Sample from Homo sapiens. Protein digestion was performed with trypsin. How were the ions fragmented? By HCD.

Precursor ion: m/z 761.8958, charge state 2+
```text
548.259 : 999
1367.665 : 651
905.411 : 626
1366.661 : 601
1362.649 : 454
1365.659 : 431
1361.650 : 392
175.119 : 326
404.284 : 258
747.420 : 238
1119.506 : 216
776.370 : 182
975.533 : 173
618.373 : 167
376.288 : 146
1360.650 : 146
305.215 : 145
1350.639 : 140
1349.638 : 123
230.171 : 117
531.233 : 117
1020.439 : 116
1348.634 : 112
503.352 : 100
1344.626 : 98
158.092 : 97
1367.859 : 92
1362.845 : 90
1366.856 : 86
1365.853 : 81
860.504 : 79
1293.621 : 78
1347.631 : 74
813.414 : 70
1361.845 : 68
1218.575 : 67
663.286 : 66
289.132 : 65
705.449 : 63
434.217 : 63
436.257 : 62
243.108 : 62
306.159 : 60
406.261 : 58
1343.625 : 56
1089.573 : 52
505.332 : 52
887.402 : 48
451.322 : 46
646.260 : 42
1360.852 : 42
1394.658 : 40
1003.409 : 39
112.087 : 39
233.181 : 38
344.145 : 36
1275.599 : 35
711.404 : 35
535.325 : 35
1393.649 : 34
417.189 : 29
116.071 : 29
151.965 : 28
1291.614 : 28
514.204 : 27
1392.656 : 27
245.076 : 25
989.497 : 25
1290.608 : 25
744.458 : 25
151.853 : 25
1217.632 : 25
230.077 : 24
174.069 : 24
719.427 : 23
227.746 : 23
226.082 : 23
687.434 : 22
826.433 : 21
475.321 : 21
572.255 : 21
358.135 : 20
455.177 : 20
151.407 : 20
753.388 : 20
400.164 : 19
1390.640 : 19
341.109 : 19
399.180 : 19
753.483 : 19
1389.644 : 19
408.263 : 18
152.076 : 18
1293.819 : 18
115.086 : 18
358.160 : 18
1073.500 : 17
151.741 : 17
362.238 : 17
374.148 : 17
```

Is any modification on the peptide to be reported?
Yes, record a TMTpro tag on the N-terminus.

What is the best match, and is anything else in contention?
{"[TMTpro]-VVDELDNQMR": "very strong"}

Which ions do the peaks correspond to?
y1 (175.119); y2 (306.159); y3 (434.217); y4 (548.259); y5 (663.286); y6 (776.370); y7 (905.411); y8 (1020.439); y9 (1119.506); b1 (404.284); b2 (503.352); b3 (618.373); b4 (747.420); b5 (860.504); b6 (975.533); b7 (1089.573); b8 (1217.632); y1-NH3 (158.092); y2-NH3 (289.132); y3-NH3 (417.189); y4-NH3 (531.233); y5-NH3 (646.260); y7-H2O (887.402); y8-NH3 (1003.409); a1 (376.288); a4 (719.427); parent-NH3++ (753.388); DN internal (230.077); NQ internal (243.108); DE internal (245.076); VDE internal (344.145); DNQ internal (358.135); DEL internal (358.160); NQM internal (374.148); immonium R-NH3 (112.087); cleaved tag (305.215)
Another precursor seems to contribute: [TMTpro]-MVYDMEK[TMTpro] [z=2] - y1 (451.322); b2 (535.325); y3 (711.404); b4 (813.414); y4 (826.433); y5 (989.497); b6 (1073.500)